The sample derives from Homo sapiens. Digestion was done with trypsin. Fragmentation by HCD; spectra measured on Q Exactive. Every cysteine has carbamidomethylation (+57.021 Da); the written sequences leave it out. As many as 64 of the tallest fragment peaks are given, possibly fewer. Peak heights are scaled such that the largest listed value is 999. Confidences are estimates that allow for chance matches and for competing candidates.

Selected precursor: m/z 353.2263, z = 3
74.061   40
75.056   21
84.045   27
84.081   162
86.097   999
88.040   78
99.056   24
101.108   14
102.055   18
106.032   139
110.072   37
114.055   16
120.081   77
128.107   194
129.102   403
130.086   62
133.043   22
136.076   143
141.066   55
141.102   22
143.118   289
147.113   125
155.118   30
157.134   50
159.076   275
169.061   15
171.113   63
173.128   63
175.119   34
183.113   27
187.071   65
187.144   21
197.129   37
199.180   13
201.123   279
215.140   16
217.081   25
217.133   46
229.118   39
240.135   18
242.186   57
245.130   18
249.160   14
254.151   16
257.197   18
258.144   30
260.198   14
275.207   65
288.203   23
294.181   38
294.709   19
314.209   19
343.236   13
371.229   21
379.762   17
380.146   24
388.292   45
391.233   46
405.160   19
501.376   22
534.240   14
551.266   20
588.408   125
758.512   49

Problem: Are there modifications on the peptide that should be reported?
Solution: No, nothing to report.

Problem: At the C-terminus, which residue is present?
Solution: Lysine (K)

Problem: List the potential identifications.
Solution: DAIGISLLKK
P(correct): 99%

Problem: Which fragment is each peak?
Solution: 147.113 = y1 | 74.061 = y1^2 | 275.207 = y2 | 388.292 = y3 | 501.376 = y4 | 588.408 = y5 | 294.709 = y5^2 | 758.512 = y7 | 379.762 = y7^2 | 187.071 = b2 | 129.102 = y1-18 | 130.086 = y1-17 | 257.197 = y2-18 | 169.061 = b2-18 | 88.040 = a1 | 159.076 = a2 | 143.118 = IG-28 internal | 171.113 = IG internal | 173.128 = IS-28 internal | 183.113 = IS-18 internal | 201.123 = IS internal | 240.135 = GIS-18 internal | 242.186 = LK internal | 258.144 = GIS internal | 314.209 = ISL internal | 371.229 = IGIS internal | 84.081 = Imm-K-17 | 86.097 = Imm-L/I | 101.108 = Imm-K

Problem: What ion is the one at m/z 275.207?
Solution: The ion observed at m/z 275.207 is y2. It represents the last 2 residues (KK), charge 1+.

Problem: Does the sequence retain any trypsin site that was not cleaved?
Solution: 1; cleavage was missed after K9.

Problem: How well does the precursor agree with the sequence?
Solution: The error is +2.6 ppm relative to the theoretical m/z of 353.2254.